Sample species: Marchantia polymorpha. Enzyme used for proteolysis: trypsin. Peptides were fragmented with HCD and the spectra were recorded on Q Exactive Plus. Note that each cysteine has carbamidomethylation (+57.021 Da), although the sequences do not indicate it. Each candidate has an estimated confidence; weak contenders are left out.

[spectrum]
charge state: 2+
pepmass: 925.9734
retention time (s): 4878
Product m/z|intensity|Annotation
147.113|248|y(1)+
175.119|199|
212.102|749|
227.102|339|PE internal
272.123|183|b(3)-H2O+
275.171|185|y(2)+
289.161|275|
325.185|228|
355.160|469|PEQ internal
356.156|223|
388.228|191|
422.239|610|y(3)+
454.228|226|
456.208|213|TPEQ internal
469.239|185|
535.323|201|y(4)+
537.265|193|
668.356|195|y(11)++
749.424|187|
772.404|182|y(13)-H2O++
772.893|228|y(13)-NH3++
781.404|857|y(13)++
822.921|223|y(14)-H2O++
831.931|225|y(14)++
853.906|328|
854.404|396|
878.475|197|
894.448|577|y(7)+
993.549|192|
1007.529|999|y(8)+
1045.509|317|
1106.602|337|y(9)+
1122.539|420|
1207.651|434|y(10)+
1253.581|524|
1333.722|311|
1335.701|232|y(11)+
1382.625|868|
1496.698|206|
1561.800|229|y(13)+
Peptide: TSTPEQTVICQAIFQK (high, 99%)
Modifications: only the fixed ones | Precursor error: +4.2 ppm | Observed mass: 1849.932 Da | Residues the ladder does not order: T1-S2, P4-E5, C10-A12
Probable second peptide in the scan: GSPNIEMDEETFLVNR (2+), giving y(1)+ 175.119, y(2)+ 289.161, b(4)+ 356.156, y(3)+ 388.228, b(5)+ 469.239, y(6)+ 749.424, y(7)+ 878.475, y(9)+ 1122.539, y(10)+ 1253.581, y(11)+ 1382.625